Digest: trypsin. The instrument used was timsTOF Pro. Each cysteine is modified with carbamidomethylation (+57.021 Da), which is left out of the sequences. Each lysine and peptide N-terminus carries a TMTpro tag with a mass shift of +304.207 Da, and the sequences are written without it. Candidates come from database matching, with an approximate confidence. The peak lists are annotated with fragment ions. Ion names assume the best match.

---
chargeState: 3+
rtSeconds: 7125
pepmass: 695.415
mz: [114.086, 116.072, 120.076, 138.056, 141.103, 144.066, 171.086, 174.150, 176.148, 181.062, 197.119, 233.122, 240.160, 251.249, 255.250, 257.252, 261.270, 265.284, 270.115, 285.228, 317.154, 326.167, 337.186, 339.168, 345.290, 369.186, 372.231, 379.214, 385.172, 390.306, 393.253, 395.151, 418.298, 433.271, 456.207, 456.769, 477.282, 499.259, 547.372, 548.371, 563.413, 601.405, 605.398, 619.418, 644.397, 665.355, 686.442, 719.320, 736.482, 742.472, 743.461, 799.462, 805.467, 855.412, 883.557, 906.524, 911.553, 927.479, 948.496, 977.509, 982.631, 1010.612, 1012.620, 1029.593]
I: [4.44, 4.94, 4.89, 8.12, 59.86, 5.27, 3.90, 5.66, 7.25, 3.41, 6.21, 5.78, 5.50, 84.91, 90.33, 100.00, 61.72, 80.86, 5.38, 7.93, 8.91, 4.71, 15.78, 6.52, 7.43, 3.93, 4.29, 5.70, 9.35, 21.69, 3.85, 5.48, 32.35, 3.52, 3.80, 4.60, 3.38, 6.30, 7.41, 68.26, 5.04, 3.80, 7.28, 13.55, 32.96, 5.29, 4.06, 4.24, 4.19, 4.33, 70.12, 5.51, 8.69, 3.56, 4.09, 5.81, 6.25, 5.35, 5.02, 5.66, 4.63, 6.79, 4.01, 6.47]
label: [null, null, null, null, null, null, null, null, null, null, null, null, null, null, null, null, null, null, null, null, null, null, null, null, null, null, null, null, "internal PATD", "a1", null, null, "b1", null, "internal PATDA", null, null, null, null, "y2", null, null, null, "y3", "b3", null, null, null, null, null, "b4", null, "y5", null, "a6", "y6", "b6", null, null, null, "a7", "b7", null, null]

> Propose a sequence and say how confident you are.
IPEVPAVPATDAAPK
How sure: 99%

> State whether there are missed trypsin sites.
No missed cleavages.

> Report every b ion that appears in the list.
b1, b3, b4, b6 and b7.

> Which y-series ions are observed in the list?
y2, y3, y5 and y6.

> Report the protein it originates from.
Septin-9 (Septin9, A0A9J7JUL8), residues 195 to 209; it is shared, with other genes numbering 5.